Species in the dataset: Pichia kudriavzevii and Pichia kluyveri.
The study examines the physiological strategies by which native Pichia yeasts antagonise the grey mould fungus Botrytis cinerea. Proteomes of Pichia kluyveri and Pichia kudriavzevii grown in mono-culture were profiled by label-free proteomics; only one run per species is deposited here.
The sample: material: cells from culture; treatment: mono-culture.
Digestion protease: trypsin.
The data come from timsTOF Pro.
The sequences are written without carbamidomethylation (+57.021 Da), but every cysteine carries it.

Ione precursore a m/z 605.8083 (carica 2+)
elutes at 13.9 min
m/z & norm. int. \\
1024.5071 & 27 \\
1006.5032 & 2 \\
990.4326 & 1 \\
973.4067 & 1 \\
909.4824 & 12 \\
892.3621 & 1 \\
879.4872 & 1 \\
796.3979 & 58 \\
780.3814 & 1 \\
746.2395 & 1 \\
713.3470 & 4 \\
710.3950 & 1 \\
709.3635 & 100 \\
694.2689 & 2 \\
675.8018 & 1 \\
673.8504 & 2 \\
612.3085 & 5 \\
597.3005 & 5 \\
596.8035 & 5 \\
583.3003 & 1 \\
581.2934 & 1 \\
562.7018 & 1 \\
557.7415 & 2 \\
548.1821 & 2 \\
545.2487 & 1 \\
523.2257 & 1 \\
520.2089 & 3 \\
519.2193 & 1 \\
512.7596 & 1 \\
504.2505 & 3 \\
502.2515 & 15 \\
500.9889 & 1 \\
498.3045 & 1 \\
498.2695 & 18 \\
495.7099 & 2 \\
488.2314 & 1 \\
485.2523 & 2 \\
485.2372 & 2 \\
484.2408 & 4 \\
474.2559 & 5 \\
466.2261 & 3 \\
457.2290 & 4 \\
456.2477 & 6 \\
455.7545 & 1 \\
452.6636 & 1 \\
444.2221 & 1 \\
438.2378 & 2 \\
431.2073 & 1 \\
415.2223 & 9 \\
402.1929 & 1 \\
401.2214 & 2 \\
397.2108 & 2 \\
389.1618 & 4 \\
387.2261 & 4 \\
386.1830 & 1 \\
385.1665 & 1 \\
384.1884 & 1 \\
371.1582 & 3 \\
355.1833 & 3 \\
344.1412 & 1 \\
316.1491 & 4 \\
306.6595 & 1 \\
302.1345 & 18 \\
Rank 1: SVDLSPNPPER
Probability: 0.99
Formula: C51H83N15O19
Calculated monoisotopic mass: 1209.5990 Da
Share of listed intensity explained: 83%
Neutral mass: 1209.602 Da
Order taken from the database: S1-V2, P9-R11
Ions assigned: b_3 at 302.1345, y_5^2+ at 306.6595, internal-DLS at 316.1491, y_6^2+ at 355.1833, y_3-NH3 at 384.1884, a_4 at 387.2261, b_4-H2O at 397.2108, y_3 at 401.2214, b_4 at 415.2223, a_5 at 474.2559, b_5-H2O at 484.2408, y_4 at 498.2695, b_5 at 502.2515, y_9-NH3^2+ at 504.2505, y_9^2+ at 512.7596, b_6-H2O at 581.2934, parent-H2O^2+ at 596.8035, parent-NH3^2+ at 597.3005, y_5 at 612.3085, y_6 at 709.3635, b_7 at 713.3470, y_7 at 796.3979, y_8 at 909.4824, y_9-H2O at 1006.5032, y_9 at 1024.5071